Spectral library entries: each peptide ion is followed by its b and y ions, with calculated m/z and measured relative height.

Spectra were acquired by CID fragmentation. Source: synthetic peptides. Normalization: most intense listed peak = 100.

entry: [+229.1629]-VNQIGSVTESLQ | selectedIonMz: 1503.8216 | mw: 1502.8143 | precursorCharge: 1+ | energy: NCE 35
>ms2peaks
• 443.282; 4% [b2]
• 571.340; 30% [b3]
• 684.424; 45% [b4]
• 741.446; 20% [b5]
• 763.383; 1% [y7]
• 820.405; 2% [y8]
• 828.478; 43% [b6]
• 927.546; 65% [b7]
• 933.489; 2% [y9]
• 1028.594; 39% [b8]
• 1157.636; 93% [b9]
• 1175.590; 5% [y11]
• 1244.668; 85% [b10]
• 1357.752; 100% [b11]

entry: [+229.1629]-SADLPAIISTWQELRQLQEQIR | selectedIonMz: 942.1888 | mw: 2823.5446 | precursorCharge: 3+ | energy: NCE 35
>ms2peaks
• 317.202; 4% [b1]
• 388.239; 4% [b2]
• 416.262; 6% [y3]
• 503.266; 53% [b3]
• 545.304; 3% [y4]
• 592.349; 11% [y9++]
• 616.350; 17% [b4]
• 656.870; 3% [y10++]
• 673.363; 5% [y5]
• 713.403; 3% [b5]
• 720.900; 1% [y11++]
• 784.440; 17% [b6]
• 786.447; 7% [y6]
• 813.939; 3% [y12++]
• 864.463; 9% [y13++]
• 897.524; 21% [b7]
• 907.979; 4% [y14++]
• 914.505; 13% [y7]
• 956.031; 7% [b15++]
• 964.521; 2% [y15++]
• 1010.608; 10% [b8]
• 1020.060; 2% [b16++]
• 1021.063; 9% [y16++]
• 1056.582; 1% [y17++]
• 1076.602; 9% [b17++]
• 1097.640; 5% [b9]
• 1105.108; 52% [y18++]
• 1140.631; 11% [b18++]
• 1161.650; 100% [y19++]
• 1183.691; 4% [y9]
• 1198.688; 2% [b10]
• 1205.152; 18% [b19++]
• 1219.164; 3% [y20++]
• 1254.682; 12% [y21++]
• 1269.182; 3% [b20++]
• 1312.733; 4% [y10]
• 1325.724; 14% [b21++]
• 1384.767; 1% [b11]
• 1512.826; 1% [b12]
• 1641.869; 2% [b13]
• 1754.953; 1% [b14]

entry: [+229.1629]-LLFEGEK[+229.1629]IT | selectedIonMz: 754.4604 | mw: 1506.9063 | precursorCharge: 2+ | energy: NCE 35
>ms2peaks
• 343.254; 27% [b1]
• 456.338; 24% [b2]
• 583.337; 1% [y8++]
• 590.407; 18% [y3]
• 603.407; 17% [b3]
• 638.389; 100% [b7++]
• 694.931; 83% [b8++]
• 719.450; 5% [y4]
• 732.449; 49% [b4]
• 776.472; 32% [y5]
• 789.471; 4% [b5]
• 905.514; 18% [y6]
• 918.513; 17% [b6]
• 1052.583; 33% [y7]
• 1165.667; 31% [y8]

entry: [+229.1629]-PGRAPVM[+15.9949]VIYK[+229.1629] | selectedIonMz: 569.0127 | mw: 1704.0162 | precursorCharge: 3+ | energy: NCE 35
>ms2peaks
• 376.276; 2% [y1]
• 477.773; 2% [b7++]
• 527.307; 2% [b8++]
• 539.339; 5% [y2]
• 540.346; 2% [b3]
• 547.828; 100% [y7++]
• 583.849; 2% [b9++]
• 652.423; 2% [y3]
• 751.492; 1% [y4]

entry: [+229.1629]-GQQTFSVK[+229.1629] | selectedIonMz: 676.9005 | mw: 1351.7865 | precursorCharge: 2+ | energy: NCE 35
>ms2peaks
• 287.192; 7% [b1]
• 376.276; 52% [y1]
• 415.250; 13% [b2]
• 469.779; 2% [y6++]
• 475.344; 14% [y2]
• 533.808; 1% [y7++]
• 543.309; 20% [b3]
• 562.376; 41% [y3]
• 644.357; 100% [b4]
• 709.445; 17% [y4]
• 791.425; 13% [b5]
• 810.492; 15% [y5]
• 878.457; 19% [b6]
• 938.551; 11% [y6]
• 977.525; 25% [b7]
• 1066.609; 4% [y7]

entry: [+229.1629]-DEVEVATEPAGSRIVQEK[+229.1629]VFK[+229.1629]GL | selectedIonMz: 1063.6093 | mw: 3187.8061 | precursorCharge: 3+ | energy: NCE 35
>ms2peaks
• 345.197; 15% [b1]
• 474.240; 22% [b2]
• 546.381; 6% [y3]
• 573.308; 15% [b3]
• 575.392; 3% [y6++]
• 639.913; 1% [y7++]
• 693.450; 9% [y4]
• 702.351; 41% [b4]
• 703.942; 4% [y8++]
• 753.476; 2% [y9++]
• 785.899; 7% [b13++]
• 792.518; 6% [y5]
• 801.419; 29% [b5]
• 810.018; 3% [y10++]
• 842.441; 4% [b14++]
• 872.456; 24% [b6]
• 888.069; 4% [y11++]
• 891.975; 7% [b15++]
• 931.585; 5% [y12++]
• 956.005; 17% [b16++]
• 960.096; 6% [y13++]
• 973.504; 11% [b7]
• 995.614; 9% [y14++]
• 1020.526; 27% [b17++]
• 1044.141; 100% [y15++]
• 1102.547; 26% [b8]
• 1108.662; 11% [y16++]
• 1149.776; 18% [y6]
• 1159.186; 28% [y17++]
• 1194.704; 49% [y18++]
• 1199.155; 4% [b18++]
• 1199.599; 7% [b9]
• 1244.239; 41% [y19++]
• 1248.689; 8% [b19++]
• 1270.636; 2% [b10]
• 1278.819; 6% [y7]
• 1308.760; 35% [y20++]
• 1322.223; 5% [b20++]
• 1327.658; 1% [b11]
• 1358.294; 31% [y21++]
• 1406.877; 4% [y8]
• 1414.690; 5% [b12]
• 1422.815; 28% [y22++]
• 1500.852; 1% [b21++]
• 1505.946; 4% [y9]
• 1619.030; 3% [y10]
• 1782.943; 5% [b15]

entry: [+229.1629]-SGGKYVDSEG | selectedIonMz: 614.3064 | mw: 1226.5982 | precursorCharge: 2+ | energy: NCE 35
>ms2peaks
• 205.082; 1% [y2]
• 292.114; 8% [y3]
• 361.705; 4% [b5++]
• 399.187; 1% [y7++]
• 407.141; 11% [y4]
• 411.240; 10% [b6++]
• 427.698; 7% [y8++]
• 431.245; 1% [b3]
• 468.753; 16% [b7++]
• 506.209; 6% [y5]
• 512.269; 15% [b8++]
• 559.340; 20% [b4]
• 576.790; 100% [b9++]
• 669.273; 5% [y6]
• 722.403; 15% [b5]
• 797.368; 3% [y7]
• 821.472; 53% [b6]
• 936.499; 22% [b7]
• 1023.531; 6% [b8]

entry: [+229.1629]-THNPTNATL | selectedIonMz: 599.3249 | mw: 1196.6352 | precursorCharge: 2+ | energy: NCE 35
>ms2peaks
• 233.150; 2% [y2]
• 331.218; 1% [b1]
• 390.714; 4% [b5++]
• 434.220; 1% [y8++]
• 447.735; 30% [b6++]
• 468.277; 10% [b2]
• 483.254; 100% [b7++]
• 533.778; 52% [b8++]
• 582.320; 36% [b3]
• 616.330; 14% [y6]
• 730.373; 5% [y7]
• 780.420; 8% [b5]
• 894.463; 4% [b6]
• 965.500; 5% [b7]